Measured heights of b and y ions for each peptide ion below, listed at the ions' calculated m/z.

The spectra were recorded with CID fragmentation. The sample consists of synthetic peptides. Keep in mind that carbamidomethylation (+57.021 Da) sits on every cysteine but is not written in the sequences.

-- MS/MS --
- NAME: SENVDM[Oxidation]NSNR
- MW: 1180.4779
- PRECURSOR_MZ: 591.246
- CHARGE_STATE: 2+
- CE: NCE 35
1007.373   40 [b9];
965.411   320 [y8];
893.331   30 [b8];
851.368   190 [y7];
806.299   40 [b7];
752.299   999 [y6];
692.256   80 [b6];
637.272   180 [y5];
547.730   20 [y9++];
545.220   120 [b5];
490.237   150 [y4];
483.209   609 [y8++];
430.193   250 [b4];
376.653   30 [y6++];
376.194   110 [y3];
331.125   160 [b3];
289.162   60 [y2];
217.082   120 [b2];
175.119   20 [y1]

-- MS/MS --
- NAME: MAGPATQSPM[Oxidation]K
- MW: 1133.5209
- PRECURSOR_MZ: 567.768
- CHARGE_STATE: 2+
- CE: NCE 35
1003.488   60 [y10];
988.423   50 [b10];
932.451   260 [y9];
875.429   160 [y8];
778.376   70 [y7];
744.334   40 [b8];
707.339   160 [y6];
657.302   70 [b7];
606.292   140 [y5];
529.244   70 [b6];
502.247   170 [y10++];
478.233   200 [y4];
466.729   999 [y9++];
438.218   330 [y8++];
428.196   40 [b5];
391.201   100 [y3];
260.106   90 [b3];
203.085   50 [b2]

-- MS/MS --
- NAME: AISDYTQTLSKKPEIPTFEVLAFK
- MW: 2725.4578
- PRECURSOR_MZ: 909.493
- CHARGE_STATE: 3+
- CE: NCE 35
1675.890   31 [b15];
1518.857   42 [y13];
1433.763   10 [b13];
1390.762   437 [y12];
1336.711   187 [b12];
1293.709   42 [y11];
1290.683   104 [b23++];
1271.676   781 [y22++];
1228.160   156 [y21++];
1217.149   62 [b22++];
1208.616   135 [b11];
1181.631   52 [b21++];
1170.646   156 [y20++];
1164.666   135 [y10];
1125.089   167 [b20++];
1089.115   104 [y19++];
1080.521   94 [b10];
1075.554   177 [b19++];
1051.582   999 [y9];
1038.591   114 [y18++];
1011.033   42 [b18++];
993.489   94 [b9];
974.561   208 [y17++];
954.529   42 [y8];
937.499   10 [b17++];
924.037   62 [y16++];
886.975   177 [b16++];
880.405   73 [b8];
867.495   229 [y15++];
853.482   83 [y7];
838.449   395 [b15++];
823.979   83 [y14++];
779.357   167 [b7];
759.932   125 [y13++];
717.385   52 [b13++];
706.413   52 [y6];
695.884   187 [y12++];
668.859   62 [b12++];
651.298   62 [b6];
647.358   31 [y11++];
582.837   42 [y10++];
577.371   73 [y5];
550.251   52 [b5];
526.295   62 [y9++];
478.302   42 [y4];
477.768   10 [y8++];
387.187   31 [b4];
365.218   31 [y3];
353.710   10 [y6++];
294.181   21 [y2];
272.160   21 [b3]

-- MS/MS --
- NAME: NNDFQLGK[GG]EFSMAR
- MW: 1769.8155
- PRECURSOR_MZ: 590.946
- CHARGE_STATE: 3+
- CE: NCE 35
1039.499   20 [y8];
828.894   80 [y13++];
798.859   20 [b13++];
789.353   30 [b7];
771.872   999 [y12++];
763.341   50 [b12++];
740.340   240 [y6];
732.331   100 [b6];
714.359   280 [y11++];
697.820   70 [b11++];
654.304   60 [b10++];
640.824   90 [y10++];
619.247   60 [b5];
611.297   440 [y5];
580.770   20 [b9++];
576.795   260 [y9++];
520.253   420 [y8++];
516.249   70 [b8++];
491.188   130 [b4];
464.229   350 [y4];
377.197   100 [y3];
370.673   10 [y6++];
344.120   50 [b3];
306.152   20 [y5++];
246.156   40 [y2];
229.093   80 [b2];
175.119   10 [y1]

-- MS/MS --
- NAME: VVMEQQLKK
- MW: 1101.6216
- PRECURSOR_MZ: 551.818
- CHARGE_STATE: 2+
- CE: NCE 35
1003.560   30 [y8];
956.523   70 [b8];
904.492   849 [y7];
828.428   150 [b7];
773.452   260 [y6];
715.344   40 [b6];
644.409   170 [y5];
587.286   20 [b5];
516.350   70 [y4];
502.284   230 [y8++];
478.765   30 [b8++];
459.227   30 [b4];
452.750   999 [y7++];
388.292   40 [y3];
387.229   20 [y6++];
330.185   20 [b3];
275.208   50 [y2];
258.679   20 [y4++];
199.144   130 [b2]

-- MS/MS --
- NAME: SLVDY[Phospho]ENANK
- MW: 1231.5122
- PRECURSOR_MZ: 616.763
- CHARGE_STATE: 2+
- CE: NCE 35
1086.414   30 [b9];
1032.403   420 [y8];
972.371   50 [b8];
933.335   629 [y7];
901.334   20 [b7];
818.308   150 [y6];
787.291   30 [b6];
658.248   40 [b5];
575.278   80 [y5];
573.247   20 [y9++];
516.705   999 [y8++];
446.236   40 [y4];
415.219   40 [b4];
332.193   30 [y3];
300.192   90 [b3];
261.156   30 [y2];
201.123   120 [b2]